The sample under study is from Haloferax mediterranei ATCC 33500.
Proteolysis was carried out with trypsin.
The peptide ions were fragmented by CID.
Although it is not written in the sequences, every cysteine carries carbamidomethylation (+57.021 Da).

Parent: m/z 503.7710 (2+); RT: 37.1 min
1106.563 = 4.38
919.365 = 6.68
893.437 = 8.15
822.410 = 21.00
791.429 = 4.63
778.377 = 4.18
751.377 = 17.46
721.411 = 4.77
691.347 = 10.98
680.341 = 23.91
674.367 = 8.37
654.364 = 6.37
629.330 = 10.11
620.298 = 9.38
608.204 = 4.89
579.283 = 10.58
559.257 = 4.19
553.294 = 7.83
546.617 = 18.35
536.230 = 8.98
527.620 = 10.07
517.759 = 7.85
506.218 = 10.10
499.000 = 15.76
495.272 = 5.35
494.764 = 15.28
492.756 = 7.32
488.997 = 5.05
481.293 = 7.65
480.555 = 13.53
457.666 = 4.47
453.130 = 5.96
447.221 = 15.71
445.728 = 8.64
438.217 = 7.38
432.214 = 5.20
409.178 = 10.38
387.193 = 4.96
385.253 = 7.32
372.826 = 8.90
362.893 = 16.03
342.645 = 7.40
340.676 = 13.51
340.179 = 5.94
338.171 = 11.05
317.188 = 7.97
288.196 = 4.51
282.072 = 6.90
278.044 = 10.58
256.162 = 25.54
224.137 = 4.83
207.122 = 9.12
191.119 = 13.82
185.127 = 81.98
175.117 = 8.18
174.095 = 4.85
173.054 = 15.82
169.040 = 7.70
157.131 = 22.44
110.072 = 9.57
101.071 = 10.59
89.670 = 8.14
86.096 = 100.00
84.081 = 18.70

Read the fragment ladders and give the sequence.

At charge 2+, a precursor m/z of 503.7710 gives a neutral mass of 1005.527 Da.

Starting from water plus a proton (19.018), the y series reads from the C-terminus:
y1 175.117: +156.099 = R
y3 317.188: +142.071 = perhaps A + A
y4 432.214: +115.026 = D
y5 579.283: +147.069 = F
y6 680.341: +101.058 = T
y7 751.377: +71.036 = A
y8 822.410: +71.033 = A
y9 893.437: +71.027 = A
From: last y ion; to: whole peptide (MH+); difference: 113.10 = L/I

b series, reading in from the N-terminus, initial value a proton (1.007):
b2 185.127: +184.120 = a gap (could be A + L/I, in either order)
b3 256.162: +71.035 = A

Partial sequence: LAAATFD[gap 142.071]R. Each L may be isoleucine.

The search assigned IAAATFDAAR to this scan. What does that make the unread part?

142.071 = AA (calculated 142.074)
Its calculated mass is 1005.524 Da, and the precursor gives 1005.527.

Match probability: 99%
Peak identities: L/I immonium (86.10); a2 (157.13); y1 (175.12); b2 (185.13); b3 (256.16); y3 (317.19); y6++ (340.68); y4 (432.21); y9-H2O++ (438.22); y9++ (447.22); prec-H2O++ (494.76); y5 (579.28); y6 (680.34); y7 (751.38); y8 (822.41); y9 (893.44)